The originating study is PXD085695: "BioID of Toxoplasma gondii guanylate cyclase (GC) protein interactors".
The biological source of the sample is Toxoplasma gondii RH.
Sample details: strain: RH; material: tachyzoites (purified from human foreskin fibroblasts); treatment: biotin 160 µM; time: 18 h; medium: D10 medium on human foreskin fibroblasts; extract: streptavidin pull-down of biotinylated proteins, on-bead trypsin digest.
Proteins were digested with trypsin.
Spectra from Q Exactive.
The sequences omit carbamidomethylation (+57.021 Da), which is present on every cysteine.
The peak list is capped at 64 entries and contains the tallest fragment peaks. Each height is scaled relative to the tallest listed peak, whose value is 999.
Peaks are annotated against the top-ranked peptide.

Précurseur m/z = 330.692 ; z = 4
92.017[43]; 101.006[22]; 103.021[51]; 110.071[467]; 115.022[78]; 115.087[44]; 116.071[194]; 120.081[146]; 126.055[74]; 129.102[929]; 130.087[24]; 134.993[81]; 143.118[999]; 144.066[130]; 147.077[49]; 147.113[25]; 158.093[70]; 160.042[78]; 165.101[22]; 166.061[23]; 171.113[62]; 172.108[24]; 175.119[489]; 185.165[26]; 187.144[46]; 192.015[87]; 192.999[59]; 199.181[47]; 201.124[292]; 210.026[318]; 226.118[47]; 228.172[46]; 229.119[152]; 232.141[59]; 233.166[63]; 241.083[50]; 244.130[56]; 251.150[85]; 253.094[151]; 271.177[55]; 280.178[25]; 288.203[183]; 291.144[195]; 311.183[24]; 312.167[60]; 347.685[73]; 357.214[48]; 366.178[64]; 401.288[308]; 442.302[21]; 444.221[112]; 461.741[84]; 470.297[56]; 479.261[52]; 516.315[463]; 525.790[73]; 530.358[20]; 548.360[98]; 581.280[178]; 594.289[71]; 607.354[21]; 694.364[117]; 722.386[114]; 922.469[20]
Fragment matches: 175.119: y1 +R; 232.141: y2 +G; 165.101: y3^2+ +P; 444.221: y4 +D; 581.280: y5 +H; 291.144: y5^2+; 694.364: y6 +L; 347.685: y6^2+; 922.469: y8 +DI; 461.741: y8^2+; 525.790: y9^2+ +K; 171.113: b2 +GL; 158.093: y1-17; 311.183: y3-18; 312.167: y3-17; 143.118: a2; 357.214: internal KDI; 366.178: internal LHD; 470.297: internal KDIL; 479.261: internal DILH; 110.071: immonium H
Matches:
#1 GLVKDILHDPGR [0.70]
#2 GIVKDIIHDPGR [0.30]
The I/L forms fit the peaks equally well.